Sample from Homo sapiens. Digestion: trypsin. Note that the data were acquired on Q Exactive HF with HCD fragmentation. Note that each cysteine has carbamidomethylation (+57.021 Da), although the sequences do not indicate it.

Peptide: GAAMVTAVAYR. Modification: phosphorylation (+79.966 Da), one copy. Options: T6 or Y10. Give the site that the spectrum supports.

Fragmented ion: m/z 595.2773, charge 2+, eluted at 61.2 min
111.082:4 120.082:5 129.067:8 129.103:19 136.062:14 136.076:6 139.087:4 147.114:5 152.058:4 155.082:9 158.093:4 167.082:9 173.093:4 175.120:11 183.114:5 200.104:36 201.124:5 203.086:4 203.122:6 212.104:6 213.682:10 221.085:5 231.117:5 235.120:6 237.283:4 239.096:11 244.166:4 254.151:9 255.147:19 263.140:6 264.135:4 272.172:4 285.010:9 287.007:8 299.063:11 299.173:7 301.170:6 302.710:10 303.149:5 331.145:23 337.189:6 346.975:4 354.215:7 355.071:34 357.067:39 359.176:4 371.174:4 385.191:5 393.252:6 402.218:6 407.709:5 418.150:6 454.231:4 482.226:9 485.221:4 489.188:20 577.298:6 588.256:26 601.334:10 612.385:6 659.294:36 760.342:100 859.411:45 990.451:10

Localization to Y10 is in line with y3 at 489.188, y4 at 588.256 and y5 at 659.294; localization to T6 is not. The modification sits at Y10, so the peptide is GAAMVTAVAY[Phospho]R.

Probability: 99%
Peak annotations: {"b2": 129.067, "immonium Y": 136.076, "internal TA-H2O": 155.082, "y1-NH3": 158.093, "internal TA": 173.093, "y1": 175.120, "internal VT-H2O": 183.114, "b3": 200.104, "internal VT": 201.124, "internal AM": 203.086, "internal MV-CO": 203.122, "internal MV": 231.117, "a4": 303.149, "b4": 331.145, "y2": 418.150, "y3": 489.188, "y4": 588.256, "y5": 659.294, "y6": 760.342, "y7": 859.411, "y8": 990.451}